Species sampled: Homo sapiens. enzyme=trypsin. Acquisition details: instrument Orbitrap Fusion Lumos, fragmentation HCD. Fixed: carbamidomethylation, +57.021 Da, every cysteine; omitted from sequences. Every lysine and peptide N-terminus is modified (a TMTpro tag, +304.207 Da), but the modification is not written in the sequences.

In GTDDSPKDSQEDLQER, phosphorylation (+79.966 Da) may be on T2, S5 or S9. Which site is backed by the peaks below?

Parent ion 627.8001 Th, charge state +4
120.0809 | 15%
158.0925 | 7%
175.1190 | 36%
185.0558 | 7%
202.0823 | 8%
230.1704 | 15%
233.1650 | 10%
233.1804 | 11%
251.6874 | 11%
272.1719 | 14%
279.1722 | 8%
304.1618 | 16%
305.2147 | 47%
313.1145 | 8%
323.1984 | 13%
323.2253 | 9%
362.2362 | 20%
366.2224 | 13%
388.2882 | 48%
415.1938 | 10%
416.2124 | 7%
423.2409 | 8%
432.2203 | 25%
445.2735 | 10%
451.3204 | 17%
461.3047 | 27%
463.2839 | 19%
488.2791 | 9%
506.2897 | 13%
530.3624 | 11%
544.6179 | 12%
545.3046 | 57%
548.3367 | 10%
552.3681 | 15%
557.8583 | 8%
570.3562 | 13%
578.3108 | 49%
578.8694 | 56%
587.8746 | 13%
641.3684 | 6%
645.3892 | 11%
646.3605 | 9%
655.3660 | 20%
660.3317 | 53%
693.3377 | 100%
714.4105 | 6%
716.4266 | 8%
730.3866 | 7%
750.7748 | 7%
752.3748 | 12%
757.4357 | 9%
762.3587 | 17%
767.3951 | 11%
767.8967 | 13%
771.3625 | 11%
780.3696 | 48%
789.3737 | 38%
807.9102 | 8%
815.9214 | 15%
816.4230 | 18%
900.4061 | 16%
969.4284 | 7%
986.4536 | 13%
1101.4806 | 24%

S9 carries the modification: GTDDSPKDS(ph)QEDLQER. Putting the modification on S9 matches b7++ at 655.3660 and b5 at 780.3696; putting it on S5 does not. With the modification on S9 there is a fit to b3 at 578.3108, b4 at 693.3377 and b5 at 780.3696; with it on T2 there is not.

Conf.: 99%
Labelled peaks: y1 +R 175.12; y2 +E 304.16; y3 +Q 432.22; y4 +L 545.30; y5 +D 660.33; y6 +E 789.37; b1 +G 362.24; b2 +T 463.28; b3 +D 578.31; b4 +D 693.34; b5 +S 780.37; b7++ +PK 655.37; y1-NH3 158.09; y3-NH3 415.19; y6-H2O 771.36; y7-NH3 900.41; y8-H3PO4 986.45; y9-H3PO4 1101.48; y10-H3PO4++ 767.40; y11-H3PO4++ 815.92; b2-H2O 445.27; b5-H2O 762.36; b7-H2O++ 646.36; a5 752.37; int(PK) 530.36; int(KD) 548.34; int(PKD) 645.39; intact tag 305.21; y10-H3PO4++ M+1 767.90; y11-H3PO4++ M+1 816.42